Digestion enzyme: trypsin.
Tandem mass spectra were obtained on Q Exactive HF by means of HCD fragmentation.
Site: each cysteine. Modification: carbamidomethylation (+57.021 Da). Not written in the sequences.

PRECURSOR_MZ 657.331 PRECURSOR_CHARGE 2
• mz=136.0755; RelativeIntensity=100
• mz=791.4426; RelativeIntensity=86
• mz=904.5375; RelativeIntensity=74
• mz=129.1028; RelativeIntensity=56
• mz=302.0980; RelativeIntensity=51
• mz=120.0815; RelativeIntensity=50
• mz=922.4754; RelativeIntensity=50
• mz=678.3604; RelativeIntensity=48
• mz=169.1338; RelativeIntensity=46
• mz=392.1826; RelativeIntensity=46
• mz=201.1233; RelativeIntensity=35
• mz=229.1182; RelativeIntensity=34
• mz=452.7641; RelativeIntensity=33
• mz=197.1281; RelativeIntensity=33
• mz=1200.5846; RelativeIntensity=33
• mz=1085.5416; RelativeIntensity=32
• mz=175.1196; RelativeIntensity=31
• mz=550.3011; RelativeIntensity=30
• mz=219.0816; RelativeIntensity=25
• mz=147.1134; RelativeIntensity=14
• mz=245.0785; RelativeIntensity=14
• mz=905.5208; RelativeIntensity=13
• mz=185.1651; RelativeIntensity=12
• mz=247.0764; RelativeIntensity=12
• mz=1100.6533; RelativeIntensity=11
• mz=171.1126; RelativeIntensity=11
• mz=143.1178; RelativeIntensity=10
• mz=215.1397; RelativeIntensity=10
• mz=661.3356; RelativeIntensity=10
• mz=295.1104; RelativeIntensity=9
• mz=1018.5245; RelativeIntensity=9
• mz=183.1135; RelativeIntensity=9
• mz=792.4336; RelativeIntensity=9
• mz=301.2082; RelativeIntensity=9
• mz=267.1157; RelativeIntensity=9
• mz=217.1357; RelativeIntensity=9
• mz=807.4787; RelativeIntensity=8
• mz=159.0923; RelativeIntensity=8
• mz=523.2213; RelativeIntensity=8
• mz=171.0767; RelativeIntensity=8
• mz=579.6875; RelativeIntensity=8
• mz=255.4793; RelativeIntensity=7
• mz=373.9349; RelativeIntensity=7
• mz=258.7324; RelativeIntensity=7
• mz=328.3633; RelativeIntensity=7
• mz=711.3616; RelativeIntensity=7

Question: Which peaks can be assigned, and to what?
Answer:
y1 +R: 175.1196
y4 +FLD: 550.3011
y5 +Q: 678.3604
y6 +I: 791.4426
y7 +M: 922.4754
y8 +Y: 1085.5416
y9 +D: 1200.5846
b2 +ID: 229.1182
b3 +Y: 392.1826
b4 +M: 523.2213
y5-NH3: 661.3356
a2: 201.1233
int(YM-CO): 267.1157
int(YM): 295.1104
imm(F): 120.0815
imm(Y): 136.0755

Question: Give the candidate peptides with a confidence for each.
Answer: IDYMIQFLDR (confident, 99%)

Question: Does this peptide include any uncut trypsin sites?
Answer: Zero.